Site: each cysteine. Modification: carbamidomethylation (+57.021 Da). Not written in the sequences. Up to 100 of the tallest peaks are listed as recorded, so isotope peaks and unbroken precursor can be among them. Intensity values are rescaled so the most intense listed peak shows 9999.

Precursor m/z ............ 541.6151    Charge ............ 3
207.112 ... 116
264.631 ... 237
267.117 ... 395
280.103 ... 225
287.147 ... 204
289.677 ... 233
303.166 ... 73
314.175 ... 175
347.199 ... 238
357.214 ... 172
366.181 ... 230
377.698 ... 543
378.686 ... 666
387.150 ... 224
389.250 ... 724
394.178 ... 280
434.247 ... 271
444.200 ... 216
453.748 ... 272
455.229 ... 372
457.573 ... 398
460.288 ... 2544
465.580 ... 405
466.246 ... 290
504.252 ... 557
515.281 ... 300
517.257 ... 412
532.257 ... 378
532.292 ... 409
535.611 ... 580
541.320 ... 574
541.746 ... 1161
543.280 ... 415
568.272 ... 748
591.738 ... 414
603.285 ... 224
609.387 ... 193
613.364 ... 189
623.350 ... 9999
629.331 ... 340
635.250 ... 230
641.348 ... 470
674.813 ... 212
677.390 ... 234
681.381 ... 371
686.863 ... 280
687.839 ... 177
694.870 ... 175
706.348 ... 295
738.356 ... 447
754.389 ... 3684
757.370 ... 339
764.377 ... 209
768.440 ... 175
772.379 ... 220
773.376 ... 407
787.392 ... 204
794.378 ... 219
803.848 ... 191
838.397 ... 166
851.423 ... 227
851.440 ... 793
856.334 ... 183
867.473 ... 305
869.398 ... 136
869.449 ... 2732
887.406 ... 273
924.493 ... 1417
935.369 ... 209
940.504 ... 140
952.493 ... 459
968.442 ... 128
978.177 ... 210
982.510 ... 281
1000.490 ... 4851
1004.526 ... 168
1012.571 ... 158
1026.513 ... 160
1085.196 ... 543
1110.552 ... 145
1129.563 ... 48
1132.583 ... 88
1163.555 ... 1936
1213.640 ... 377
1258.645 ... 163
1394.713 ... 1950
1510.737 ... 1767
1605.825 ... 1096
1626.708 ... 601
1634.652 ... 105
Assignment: LDHKFDLMYAK[+86.0368]R [0.90]
Precursor error: -3.2 ppm
Explained intensity: 60%
Marked peaks:
| m/z | ion |
|---|---|
| 389.250 | y2+ |
| 460.288 | y3+ |
| 623.350 | y4+ |
| 754.389 | y5+ |
| 377.698 | y5++ |
| 867.473 | y6+ |
| 434.247 | y6++ |
| 982.510 | y7+ |
| 1129.563 | y8+ |
| 629.331 | y9++ |
| 1394.713 | y10+ |
| 465.580 | y10+++ |
| 366.181 | b3+ |
| 641.348 | b5+ |
| 378.686 | b6++ |
| 869.449 | b7+ |
| 1000.490 | b8+ |
| 1163.555 | b9+ |
| 738.356 | b6-H2O+ |
| 851.440 | b7-H2O+ |
| 535.611 | prec-H2O+++ |

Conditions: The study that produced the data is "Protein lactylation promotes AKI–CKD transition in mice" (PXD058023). The sample was obtained from Mus musculus. Recorded for this sample: material: kidney. Enzymatic digestion was performed using trypsin. Acquisition was done on timsTOF Pro. These are deconvoluted peaks, so an ion of higher charge, the precursor included, can appear at its 1+ m/z.